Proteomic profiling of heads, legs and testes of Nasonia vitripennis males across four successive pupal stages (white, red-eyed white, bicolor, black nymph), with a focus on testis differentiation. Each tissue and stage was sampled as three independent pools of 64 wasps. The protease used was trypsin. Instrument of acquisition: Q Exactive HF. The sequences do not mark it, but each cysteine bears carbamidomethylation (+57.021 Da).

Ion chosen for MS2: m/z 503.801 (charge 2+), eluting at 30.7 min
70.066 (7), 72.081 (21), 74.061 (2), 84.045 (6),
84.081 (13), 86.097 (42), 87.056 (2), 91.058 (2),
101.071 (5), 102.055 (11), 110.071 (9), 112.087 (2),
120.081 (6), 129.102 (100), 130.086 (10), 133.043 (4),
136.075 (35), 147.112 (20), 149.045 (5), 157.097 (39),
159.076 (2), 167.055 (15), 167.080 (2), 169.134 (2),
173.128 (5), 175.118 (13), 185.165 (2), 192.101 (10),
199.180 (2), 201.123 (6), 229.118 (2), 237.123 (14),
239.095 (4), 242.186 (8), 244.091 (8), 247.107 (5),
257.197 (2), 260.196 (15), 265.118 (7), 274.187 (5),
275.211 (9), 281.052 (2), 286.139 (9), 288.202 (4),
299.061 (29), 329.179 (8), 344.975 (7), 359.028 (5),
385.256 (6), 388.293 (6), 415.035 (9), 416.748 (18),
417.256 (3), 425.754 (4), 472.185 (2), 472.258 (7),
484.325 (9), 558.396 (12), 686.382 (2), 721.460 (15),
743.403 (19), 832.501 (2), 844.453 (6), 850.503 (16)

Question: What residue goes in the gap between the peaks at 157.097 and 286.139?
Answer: Between the peaks lies a gap of 129.042, matching glutamate (E), for which the residue mass is 129.043.

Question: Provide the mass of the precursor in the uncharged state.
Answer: The calculation (m/z − 1.00728) × 2 returns 1005.587 Da.

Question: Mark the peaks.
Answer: y1+ +K (147.112); y3+ +LK (388.293); y5+ +GI (558.396); y6+ +Y (721.460); y7+ +E (850.503); y7++ (425.754); b2+ +GV (157.097); b3+ +E (286.139); y1-NH3+ (130.086); y2-H2O+ (257.197); y7-H2O++ (416.748); a2+ (129.102); internal VE-CO (201.123); internal VE (229.118); internal LK (242.186); imm. V (72.081); imm. E-H2O (84.045); imm. K-NH3 (84.081); imm. L/I (86.097); imm. E (102.055); imm. Y (136.075)

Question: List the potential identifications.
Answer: GVEYGILKK - firm, 99%

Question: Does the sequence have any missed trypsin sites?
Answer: 1, namely after K8.